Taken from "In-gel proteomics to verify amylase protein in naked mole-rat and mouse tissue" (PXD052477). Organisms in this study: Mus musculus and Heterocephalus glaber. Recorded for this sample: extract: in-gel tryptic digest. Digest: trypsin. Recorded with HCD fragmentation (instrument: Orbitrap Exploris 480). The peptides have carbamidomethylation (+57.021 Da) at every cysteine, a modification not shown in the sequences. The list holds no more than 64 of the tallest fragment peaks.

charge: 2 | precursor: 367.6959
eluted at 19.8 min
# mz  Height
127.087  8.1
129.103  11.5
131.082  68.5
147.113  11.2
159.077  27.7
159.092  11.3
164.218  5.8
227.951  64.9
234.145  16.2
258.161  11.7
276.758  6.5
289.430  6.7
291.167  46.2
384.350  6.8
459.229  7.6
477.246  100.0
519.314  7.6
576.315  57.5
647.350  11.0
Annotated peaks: [(147.113, "y1 +K"), (234.145, "y2 +S"), (291.167, "y3 +G"), (477.246, "y4 +W"), (576.315, "y5 +V"), (647.350, "y6 +A"), (159.077, "b2 +SA"), (129.103, "y1-H2O"), (131.082, "a2"), (159.092, "imm(W)")]
Proposed peptides: {"SAVWGSK": 0.99}
PTMs: none
Chemical formula: C33H51N9O10
Calculated mass: 733.3759 Da
Error: +1.8 ppm
Intensity explained: 74%
Backbone bonds with an ion: 6 of 6
Protein: Glutathione S-transferase (LOC101705794, A0AAX6PK27)
Species: Heterocephalus glaber
Measured neutral mass: 733.377 Da